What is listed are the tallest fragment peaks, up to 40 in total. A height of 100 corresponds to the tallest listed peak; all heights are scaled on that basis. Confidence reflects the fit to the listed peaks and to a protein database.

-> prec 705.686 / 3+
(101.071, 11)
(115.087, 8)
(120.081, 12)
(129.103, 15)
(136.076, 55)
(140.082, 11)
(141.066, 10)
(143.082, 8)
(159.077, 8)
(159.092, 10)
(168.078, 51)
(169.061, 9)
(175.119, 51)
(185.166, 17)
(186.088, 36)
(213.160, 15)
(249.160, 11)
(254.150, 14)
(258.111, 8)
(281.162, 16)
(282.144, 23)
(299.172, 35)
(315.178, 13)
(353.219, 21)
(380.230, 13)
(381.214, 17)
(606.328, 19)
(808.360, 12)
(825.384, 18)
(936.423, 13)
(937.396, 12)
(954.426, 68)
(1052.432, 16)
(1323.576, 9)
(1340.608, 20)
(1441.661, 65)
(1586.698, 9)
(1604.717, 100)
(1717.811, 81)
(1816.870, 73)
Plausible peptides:
1) QGIVLYTGTLDESEYRDR | 99%
Modified residues: none
Chemical formula: C91H143N25O33
Monoisotopic mass: 2114.0280 Da
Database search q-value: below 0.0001
Protein: OmpA-like domain-containing protein (HMPREF9195_02018, A0AA87NKH6)
Order not fixed by the main ion series: Q1-G2, G8-D11, S13-D17
Ions assigned:
- 175.119: y1
- 825.384: y6
- 954.426: y7
- 1340.608: y11
- 1441.661: y12
- 1604.717: y13
- 1717.811: y14
- 1816.870: y15
- 186.088: b2
- 299.172: b3
- 808.360: y6-NH3
- 936.423: y7-H2O
- 937.396: y7-NH3
- 1052.432: y8-NH3
- 1323.576: y11-NH3
- 1586.698: y13-H2O
- 168.078: b2-H2O
- 169.061: b2-NH3
- 281.162: b3-H2O
- 282.144: b3-NH3
- 380.230: b4-H2O
- 381.214: b4-NH3
- 101.071: a1
- 141.066: internal-TG-H2O
- 159.077: internal-TG
- 185.166: internal-IV-CO
- 213.160: internal-IV
- 136.076: immonium Y

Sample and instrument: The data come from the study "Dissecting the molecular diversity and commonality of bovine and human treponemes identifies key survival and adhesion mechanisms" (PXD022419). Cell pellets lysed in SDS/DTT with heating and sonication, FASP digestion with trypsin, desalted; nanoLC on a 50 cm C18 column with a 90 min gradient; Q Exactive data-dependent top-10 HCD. Conditions of this sample: material: cell pellet. Enzyme: trypsin. The mass spectrometer was Q Exactive.